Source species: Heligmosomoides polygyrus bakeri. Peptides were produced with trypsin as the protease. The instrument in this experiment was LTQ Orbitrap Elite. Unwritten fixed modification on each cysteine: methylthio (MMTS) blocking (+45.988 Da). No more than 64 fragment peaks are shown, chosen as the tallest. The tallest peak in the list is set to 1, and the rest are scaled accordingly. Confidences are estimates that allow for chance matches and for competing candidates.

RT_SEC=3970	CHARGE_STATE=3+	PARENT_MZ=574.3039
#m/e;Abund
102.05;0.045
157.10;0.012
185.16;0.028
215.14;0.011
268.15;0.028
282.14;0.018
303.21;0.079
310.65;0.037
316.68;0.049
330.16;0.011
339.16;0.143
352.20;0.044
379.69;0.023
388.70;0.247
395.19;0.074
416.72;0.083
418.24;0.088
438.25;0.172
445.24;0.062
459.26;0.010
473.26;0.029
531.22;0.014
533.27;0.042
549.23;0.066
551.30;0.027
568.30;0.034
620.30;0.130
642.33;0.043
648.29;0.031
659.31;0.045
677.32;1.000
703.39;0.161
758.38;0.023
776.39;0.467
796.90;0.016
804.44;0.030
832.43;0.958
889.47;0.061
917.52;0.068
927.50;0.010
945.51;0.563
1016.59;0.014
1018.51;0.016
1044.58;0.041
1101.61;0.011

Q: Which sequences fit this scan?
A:
- (pyro)-QAVRPPAEIVGSDDRK [99%]

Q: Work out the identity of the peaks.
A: E immonium 102.05, internal-VG 157.10, b5²⁺ 268.15, b3 282.14, y5²⁺ 310.65, b6²⁺ 316.68, y6-H2O²⁺ 330.16, y6²⁺ 339.16, b7²⁺ 352.20, y7-H2O²⁺ 379.69, y7²⁺ 388.70, internal-PPAE 395.19, b8²⁺ 416.72, y3 418.24, b4 438.25, y8²⁺ 445.24, b9²⁺ 473.26, y4 533.27, b11²⁺ 551.30, parent-H2O³⁺ 568.30, y5 620.30, y12²⁺ 642.33, y6-H2O 659.31, y6 677.32, b7 703.39, y7-H2O 758.38, y7 776.39, a8 804.44, b8 832.43, y8 889.47, a9 917.52, b9-H2O 927.50, b9 945.51, a10 1016.59, y9 1018.51, b10 1044.58, b11 1101.61

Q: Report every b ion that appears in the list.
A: b3, b4, b5, b6, b7, b8, b9, b10 and b11.

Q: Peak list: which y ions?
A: y3, y4, y5, y6, y7, y8, y9 and y12.

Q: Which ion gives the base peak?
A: For m/z 677.32, the assignment is y6: the last 6 residues (GSDDRK), charge 1+.